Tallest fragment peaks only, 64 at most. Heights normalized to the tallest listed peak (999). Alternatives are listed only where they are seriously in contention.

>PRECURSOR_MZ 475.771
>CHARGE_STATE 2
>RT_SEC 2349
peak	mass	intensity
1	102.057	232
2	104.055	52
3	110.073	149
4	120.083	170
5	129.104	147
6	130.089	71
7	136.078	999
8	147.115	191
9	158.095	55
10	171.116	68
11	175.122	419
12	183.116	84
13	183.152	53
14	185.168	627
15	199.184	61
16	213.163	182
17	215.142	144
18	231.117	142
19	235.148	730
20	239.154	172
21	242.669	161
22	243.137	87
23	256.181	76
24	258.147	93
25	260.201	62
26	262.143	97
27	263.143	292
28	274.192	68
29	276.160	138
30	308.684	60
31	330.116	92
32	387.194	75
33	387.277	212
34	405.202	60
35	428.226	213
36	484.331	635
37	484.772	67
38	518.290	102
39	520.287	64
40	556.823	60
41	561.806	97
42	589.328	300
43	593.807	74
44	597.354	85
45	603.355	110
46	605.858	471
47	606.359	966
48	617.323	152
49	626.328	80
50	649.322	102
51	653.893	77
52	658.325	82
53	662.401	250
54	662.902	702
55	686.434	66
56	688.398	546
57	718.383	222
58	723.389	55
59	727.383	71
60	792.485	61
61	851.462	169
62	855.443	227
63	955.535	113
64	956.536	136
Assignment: VYVALEEK (very high, 99%)
Modified residues: none
Molecular formula: C44H71N9O14
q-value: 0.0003
Neutral mass: 949.527 Da
Order not shown by the fragments: none
Peak labels:
Imm-E 102.057
y1-H2O 129.104
y1-NH3 130.089
Imm-Y 136.078
y1 147.115
a2 235.148
y2-H2O 258.147
b2 263.143
y2 276.160
y3-H2O 387.194
y3 405.202
y4 518.290
y5 589.328
y6 688.398
y7 851.462

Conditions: Conditions of this sample: material: bacterial cells; medium: meat simulation medium; time: exponential growth phase. Proteins were proteolysed with trypsin. The fragmentation method was HCD, and the measurements were made on Q Exactive HF-X.